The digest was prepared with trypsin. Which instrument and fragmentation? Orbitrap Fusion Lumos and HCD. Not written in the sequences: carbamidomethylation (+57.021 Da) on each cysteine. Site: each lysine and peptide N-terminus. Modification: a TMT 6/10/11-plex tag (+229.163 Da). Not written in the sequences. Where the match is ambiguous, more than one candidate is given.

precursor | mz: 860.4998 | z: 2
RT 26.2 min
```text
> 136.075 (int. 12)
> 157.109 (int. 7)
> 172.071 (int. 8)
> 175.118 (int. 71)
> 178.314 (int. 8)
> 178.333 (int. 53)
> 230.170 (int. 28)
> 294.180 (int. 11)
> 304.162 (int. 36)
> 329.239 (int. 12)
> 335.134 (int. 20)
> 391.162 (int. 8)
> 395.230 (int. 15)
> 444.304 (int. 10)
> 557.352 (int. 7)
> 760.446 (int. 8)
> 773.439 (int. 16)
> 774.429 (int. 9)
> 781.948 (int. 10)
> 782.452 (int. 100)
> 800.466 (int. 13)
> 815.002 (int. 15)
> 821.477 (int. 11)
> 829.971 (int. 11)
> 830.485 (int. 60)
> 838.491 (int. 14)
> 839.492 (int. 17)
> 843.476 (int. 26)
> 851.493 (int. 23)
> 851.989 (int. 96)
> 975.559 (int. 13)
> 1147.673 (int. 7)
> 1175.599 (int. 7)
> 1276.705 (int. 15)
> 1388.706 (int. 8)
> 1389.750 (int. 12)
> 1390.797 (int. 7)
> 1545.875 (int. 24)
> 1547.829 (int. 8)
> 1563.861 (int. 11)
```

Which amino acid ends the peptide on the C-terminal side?
Arginine, symbol R.

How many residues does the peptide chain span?
Number of residues: 10.

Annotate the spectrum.
175.118 (y1); 444.304 (y3); 329.239 (b1); 975.559 (b4); 1147.673 (b6); 1276.705 (b7); 1545.875 (b9); 773.439 (b9^2); 157.109 (y1-H2O); 851.493 (p-H2O^2); 851.989 (p-NH3^2); 230.170 (cleaved tag)

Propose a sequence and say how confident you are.
VCKETAEIRR (confidence 98%)